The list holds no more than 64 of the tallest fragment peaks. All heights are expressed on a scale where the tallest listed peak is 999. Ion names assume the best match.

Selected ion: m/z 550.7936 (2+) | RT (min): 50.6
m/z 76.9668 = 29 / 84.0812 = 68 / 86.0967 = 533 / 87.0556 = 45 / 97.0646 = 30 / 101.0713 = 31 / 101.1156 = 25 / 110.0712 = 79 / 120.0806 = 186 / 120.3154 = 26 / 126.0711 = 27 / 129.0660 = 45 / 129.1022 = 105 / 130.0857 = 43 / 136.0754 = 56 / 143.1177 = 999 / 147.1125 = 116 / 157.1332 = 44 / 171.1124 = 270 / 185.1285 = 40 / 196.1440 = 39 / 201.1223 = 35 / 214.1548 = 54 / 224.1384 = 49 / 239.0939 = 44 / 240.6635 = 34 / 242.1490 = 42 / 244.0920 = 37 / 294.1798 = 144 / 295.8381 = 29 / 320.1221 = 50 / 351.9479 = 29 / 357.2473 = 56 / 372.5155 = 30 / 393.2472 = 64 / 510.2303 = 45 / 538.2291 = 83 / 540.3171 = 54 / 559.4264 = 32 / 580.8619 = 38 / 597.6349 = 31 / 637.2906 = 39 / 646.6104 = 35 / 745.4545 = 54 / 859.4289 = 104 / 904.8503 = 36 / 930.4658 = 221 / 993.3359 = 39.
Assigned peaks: 147.11 is y1; 294.18 is y2; 393.25 is y3; 540.32 is y4; 859.43 is y7; 930.47 is y8; 171.11 is b2; 242.15 is b3; 129.10 is y1-H2O; 130.09 is y1-NH3; 224.14 is b3-H2O; 143.12 is a2; 214.15 is a3; 101.07 is internal-AG-CO; 129.07 is internal-AG; 157.13 is internal-IA-CO; 185.13 is internal-IA; 244.09 is internal-AGD; 320.12 is internal-GDF; 84.08 is imm. K-NH3; 86.10 is imm. L/I; 120.08 is imm. F
Leading candidate: GIAGDFFVFK, probability 0.99
Mods: none; Precursor mass error: +2.2 ppm; Bonds covered: 6 of 9; Protein's organism: Pseudoramibacter alactolyticus; Precursor neutral mass: 1099.573 Da

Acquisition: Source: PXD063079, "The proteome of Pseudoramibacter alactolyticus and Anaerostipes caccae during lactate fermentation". Species listed for the study: Anaerostipes caccae and Pseudoramibacter alactolyticus. Sample conditions: material: cells; time: mid-exponential phase. Digestion was done with trypsin. How were the spectra acquired? On Q Exactive, using HCD.